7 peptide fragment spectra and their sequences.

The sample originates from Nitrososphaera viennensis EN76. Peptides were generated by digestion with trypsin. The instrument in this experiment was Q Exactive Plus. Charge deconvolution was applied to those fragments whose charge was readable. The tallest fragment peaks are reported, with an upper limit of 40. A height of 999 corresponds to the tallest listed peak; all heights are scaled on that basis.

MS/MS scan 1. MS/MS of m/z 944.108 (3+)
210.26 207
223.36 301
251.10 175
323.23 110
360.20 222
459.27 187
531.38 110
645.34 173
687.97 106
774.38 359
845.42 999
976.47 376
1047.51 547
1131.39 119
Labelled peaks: 845.42 [y7], 1047.51 [y9], 976.47 [y8], 774.38 [y6], 360.20 [y3], 459.27 [y4], 251.10 [b2], 645.34 [y5]
Proposed sequence: YSDAYYLHGLAVETAEAMAEWVNAR
Certainty: highly likely, 90%
Mods: none; Monoisotopic mass: 2829.3068 Da; Observed mass: 2829.302 Da

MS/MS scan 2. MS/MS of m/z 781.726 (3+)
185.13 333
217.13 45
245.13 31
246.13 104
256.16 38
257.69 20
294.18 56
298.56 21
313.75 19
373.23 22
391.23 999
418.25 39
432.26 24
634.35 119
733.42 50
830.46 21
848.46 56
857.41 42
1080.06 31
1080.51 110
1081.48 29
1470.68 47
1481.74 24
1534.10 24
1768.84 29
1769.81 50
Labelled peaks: 391.23 [y3], 185.13 [b2], 634.35 [y6], 848.46 [y8], 294.18 [y2], 733.42 [y7], 1470.68 [y13], 217.13 [internal-PF-CO], 857.41 [y15²⁺], 256.16 [b3], 245.13 [internal-PF], 373.23 [y3-H2O]
Proposed sequence: AIAGFGLGWSKDEYDVSGVPFK
Certainty: highly likely, 90%
Mods: none; Monoisotopic mass: 2342.1583 Da; Observed mass: 2342.156 Da

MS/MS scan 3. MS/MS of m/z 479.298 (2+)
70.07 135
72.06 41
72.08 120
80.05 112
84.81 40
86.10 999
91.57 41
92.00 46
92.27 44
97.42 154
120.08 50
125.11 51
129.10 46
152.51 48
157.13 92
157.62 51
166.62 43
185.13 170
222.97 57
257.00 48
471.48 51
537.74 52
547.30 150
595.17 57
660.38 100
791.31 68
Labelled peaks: 86.10 [immonium L/I], 185.13 [b2], 547.30 [y5], 70.07 [immonium P], 660.38 [y6], 157.13 [a2], 120.08 [immonium F]
Proposed sequence: IAILFGPAR
Certainty: highly likely, 90%
Mods: none; Monoisotopic mass: 956.5807 Da; Observed mass: 956.581 Da

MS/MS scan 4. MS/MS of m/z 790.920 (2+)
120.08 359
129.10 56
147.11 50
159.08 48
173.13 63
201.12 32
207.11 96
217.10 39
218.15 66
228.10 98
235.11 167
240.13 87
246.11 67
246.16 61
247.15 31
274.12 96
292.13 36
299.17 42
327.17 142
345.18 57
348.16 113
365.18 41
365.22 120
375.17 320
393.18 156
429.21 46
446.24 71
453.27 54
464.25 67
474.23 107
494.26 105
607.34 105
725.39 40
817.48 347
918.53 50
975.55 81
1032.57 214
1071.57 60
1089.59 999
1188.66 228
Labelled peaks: 1089.59 [y11], 120.08 [immonium F], 817.48 [y7], 375.17 [b4-H2O], 1188.66 [y12], 1032.57 [y10], 235.11 [b2], 393.18 [b4], 365.22 [y3], 348.16 [internal-EFA], 474.23 [b5-H2O], 607.34 [y5], 494.26 [y4], 228.10 [internal-SGT-H2O], 207.11 [a2], 274.12 [b3-H2O], 975.55 [y9], 246.11 [internal-SGT], 218.15 [y2], 1071.57 [y11-H2O], 345.18 [internal-SGTV], 129.10 [y1-H2O], 453.27 [internal-PILE], 147.11 [y1], 918.53 [y8], 159.08 [internal-GT], 365.18 [a4], 217.10 [b2-H2O], 292.13 [b3], 201.12 [y2-NH3]
Proposed sequence: FSGTVGGGTPILEFAK
Certainty: almost certain, 99%
Mods: none; Monoisotopic mass: 1579.8246 Da; Observed mass: 1579.825 Da

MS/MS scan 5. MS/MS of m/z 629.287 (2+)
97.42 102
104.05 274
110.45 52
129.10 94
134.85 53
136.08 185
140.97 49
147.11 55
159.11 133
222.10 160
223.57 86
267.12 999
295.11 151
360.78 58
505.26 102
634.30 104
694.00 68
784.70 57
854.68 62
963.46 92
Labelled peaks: 267.12 [a2], 104.05 [immonium M], 136.08 [immonium Y], 295.11 [b2], 634.30 [y6], 505.26 [y5], 129.10 [y1-H2O], 963.46 [y9], 147.11 [y1]
Proposed sequence: MYETVEVGDSK
Certainty: highly likely, 90%
Mods: none; Monoisotopic mass: 1256.5595 Da; Observed mass: 1256.559 Da

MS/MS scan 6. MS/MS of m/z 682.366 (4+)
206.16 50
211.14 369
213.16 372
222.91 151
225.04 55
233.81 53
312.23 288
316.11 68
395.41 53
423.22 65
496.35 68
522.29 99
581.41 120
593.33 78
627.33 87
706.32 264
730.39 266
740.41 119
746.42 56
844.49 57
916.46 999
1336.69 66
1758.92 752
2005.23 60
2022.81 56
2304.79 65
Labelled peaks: 916.46 [y7], 1758.92 [y15], 213.16 [b2], 211.14 [internal-LP], 312.23 [b3], 706.32 [y5], 740.41 [b7], 522.29 [internal-PPEVV], 593.33 [internal-PPEVVA], 316.11 [internal-AED], 496.35 [b5], 1336.69 [y11], 423.22 [internal-VEPP]
Proposed sequence: LVVIAEDVEPPEVVAHLPILC[+57.0215]EER
Certainty: highly likely, 90%
Mods: carbamidomethylation on C21; Monoisotopic mass: 2725.4361 Da; Observed mass: 2725.435 Da

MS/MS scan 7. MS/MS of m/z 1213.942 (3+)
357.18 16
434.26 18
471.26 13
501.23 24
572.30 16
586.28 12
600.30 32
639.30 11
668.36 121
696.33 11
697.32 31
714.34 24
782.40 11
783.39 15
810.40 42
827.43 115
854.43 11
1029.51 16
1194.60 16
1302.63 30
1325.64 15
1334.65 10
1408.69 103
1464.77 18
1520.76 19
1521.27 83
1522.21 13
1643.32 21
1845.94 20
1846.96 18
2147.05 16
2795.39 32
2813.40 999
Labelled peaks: 2813.40 [y26], 668.36 [y6], 827.43 [b9], 810.40 [b9-NH3], 600.30 [b7], 2795.39 [y26-H2O], 697.32 [b8-NH3], 501.23 [b6], 714.34 [b8], 1845.94 [y17], 1520.76 [y28²⁺], 434.26 [y4], 357.18 [b4], 572.30 [a7], 1029.51 [y19²⁺], 783.39 [y7], 696.33 [b8-H2O], 854.43 [y8]
Proposed sequence: GIADSGVNIPISEESLPDAERISGQHIADYASSLK
Certainty: highly likely, 90%
Mods: none; Monoisotopic mass: 3638.8064 Da; Observed mass: 3638.804 Da